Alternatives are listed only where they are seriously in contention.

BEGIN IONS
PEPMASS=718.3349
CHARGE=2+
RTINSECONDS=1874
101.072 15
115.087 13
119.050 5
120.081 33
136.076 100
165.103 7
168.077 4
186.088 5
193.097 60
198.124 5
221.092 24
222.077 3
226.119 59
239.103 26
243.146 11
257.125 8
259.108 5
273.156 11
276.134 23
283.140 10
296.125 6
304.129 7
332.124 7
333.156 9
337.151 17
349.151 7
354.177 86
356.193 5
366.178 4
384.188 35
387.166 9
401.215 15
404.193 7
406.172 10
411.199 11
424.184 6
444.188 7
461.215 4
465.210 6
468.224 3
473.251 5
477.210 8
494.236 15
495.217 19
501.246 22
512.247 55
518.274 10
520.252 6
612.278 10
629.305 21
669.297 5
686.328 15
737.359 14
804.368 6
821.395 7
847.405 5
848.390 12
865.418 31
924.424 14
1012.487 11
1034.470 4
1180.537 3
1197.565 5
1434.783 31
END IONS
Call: TGPQQPQQFQGYG
Match confidence: very strong, 99%
Chemical formula: C63H90N18O21; Monoisotopic mass: 1434.6528 Da; Error: +1.7 ppm; Intensity explained: 62%; Backbone bonds with an ion: 8 of 12; Order not shown by the fragments: T1-P3, P6-Q7, Y12-G13
Labelled peaks: 101.07 -> immonium Q, 120.08 -> immonium F, 136.08 -> immonium Y, 221.09 -> y2-H2O, 239.10 -> y2, 283.14 -> int(GPQ), 296.13 -> y3, 333.16 -> int(FQG), 349.15 -> int(QGY), 354.18 -> int(PQQ), 356.19 -> a4, 366.18 -> b4-H2O, 384.19 -> b4, 404.19 -> int(QQF), 406.17 -> y4-H2O, 411.20 -> int(GPQQ), 424.18 -> y4, 461.22 -> int(QFQG), 494.24 -> b5-H2O, 495.22 -> b5-NH3, 501.25 -> int(PQQF), 512.25 -> b5, 629.31 -> int(PQQFQ), 686.33 -> int(PQQFQG), 737.36 -> b7, 847.41 -> b8-H2O, 848.39 -> b8-NH3, 865.42 -> b8, 924.42 -> y8, 1012.49 -> b9, 1180.54 -> y10, 1197.57 -> b11

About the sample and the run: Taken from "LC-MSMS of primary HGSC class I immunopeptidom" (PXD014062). The specimen is from Homo sapiens. No protease was added before measurement. Run on Q Exactive HF.